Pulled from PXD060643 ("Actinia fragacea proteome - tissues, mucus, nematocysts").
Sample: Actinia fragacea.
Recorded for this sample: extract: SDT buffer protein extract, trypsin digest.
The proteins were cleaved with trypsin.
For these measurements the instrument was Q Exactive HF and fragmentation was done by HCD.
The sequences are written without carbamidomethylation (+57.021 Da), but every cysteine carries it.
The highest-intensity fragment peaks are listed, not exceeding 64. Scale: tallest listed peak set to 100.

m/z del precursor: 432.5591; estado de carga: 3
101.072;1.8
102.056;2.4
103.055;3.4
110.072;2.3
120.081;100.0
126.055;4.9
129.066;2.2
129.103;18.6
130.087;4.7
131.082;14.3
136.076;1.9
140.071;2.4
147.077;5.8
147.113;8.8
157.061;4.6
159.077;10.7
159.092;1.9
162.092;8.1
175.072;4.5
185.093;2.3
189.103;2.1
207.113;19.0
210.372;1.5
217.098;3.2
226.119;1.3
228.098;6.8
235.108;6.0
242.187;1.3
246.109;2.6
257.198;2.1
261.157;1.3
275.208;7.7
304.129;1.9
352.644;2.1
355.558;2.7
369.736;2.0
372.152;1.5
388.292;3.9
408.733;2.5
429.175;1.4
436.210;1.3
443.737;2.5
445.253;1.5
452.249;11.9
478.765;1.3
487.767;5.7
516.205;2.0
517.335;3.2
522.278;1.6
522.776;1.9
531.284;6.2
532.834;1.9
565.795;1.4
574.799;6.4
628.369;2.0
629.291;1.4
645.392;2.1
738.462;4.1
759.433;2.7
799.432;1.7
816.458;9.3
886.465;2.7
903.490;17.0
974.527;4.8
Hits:
* FSSASGNQEIKK (0.99)
Theoretical neutral mass: 1294.6517 Da
Error: +2.9 ppm
Share of listed intensity explained: 85%
Cleavages seen: 11 of 11
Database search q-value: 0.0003
Neutral mass: 1294.655 Da
Order not fixed by the main ion series: none
Peaks accounted for:
101.072;1.8 [immonium Q]
102.056;2.4 [immonium E]
103.055;3.4 [unknown]
110.072;2.3 [unknown]
120.081;100.0 [immonium F]
126.055;4.9 [unknown]
129.066;2.2 [unknown]
129.103;18.6 [y1-18]
130.087;4.7 [y1-17]
131.082;14.3 [internal SA-28]
136.076;1.9 [unknown]
140.071;2.4 [unknown]
147.077;5.8 [internal SS-28]
147.113;8.8 [y1]
157.061;4.6 [internal SS-18]
159.077;10.7 [internal SA]
159.092;1.9 [unknown]
162.092;8.1 [unknown]
175.072;4.5 [internal SS]
185.093;2.3 [unknown]
189.103;2.1 [unknown]
207.113;19.0 [a2]
210.372;1.5 [unknown]
217.098;3.2 [b2-18]
226.119;1.3 [unknown]
228.098;6.8 [internal SSA-18]
235.108;6.0 [b2]
242.187;1.3 [internal IK]
246.109;2.6 [internal SSA]
257.198;2.1 [y2-18]
261.157;1.3 [unknown]
275.208;7.7 [y2]
304.129;1.9 [b3-18]
352.644;2.1 [unknown]
355.558;2.7 [unknown]
369.736;2.0 [unknown]
372.152;1.5 [internal NQE]
388.292;3.9 [y3]
408.733;2.5 [y7^2+]
429.175;1.4 [internal GNQE]
436.210;1.3 [unknown]
443.737;2.5 [y8-17^2+]
445.253;1.5 [unknown]
452.249;11.9 [y8^2+]
478.765;1.3 [y9-18^2+]
487.767;5.7 [y9^2+]
516.205;2.0 [unknown]
517.335;3.2 [y4]
522.278;1.6 [y10-18^2+]
522.776;1.9 [y10-18^2+ isotope]
531.284;6.2 [y10^2+]
532.834;1.9 [unknown]
565.795;1.4 [y11-18^2+]
574.799;6.4 [y11^2+]
628.369;2.0 [y5-17]
629.291;1.4 [unknown]
645.392;2.1 [y5]
738.462;4.1 [unknown]
759.433;2.7 [y6]
799.432;1.7 [y7-17]
816.458;9.3 [y7]
886.465;2.7 [y8-17]
903.490;17.0 [y8]
974.527;4.8 [y9]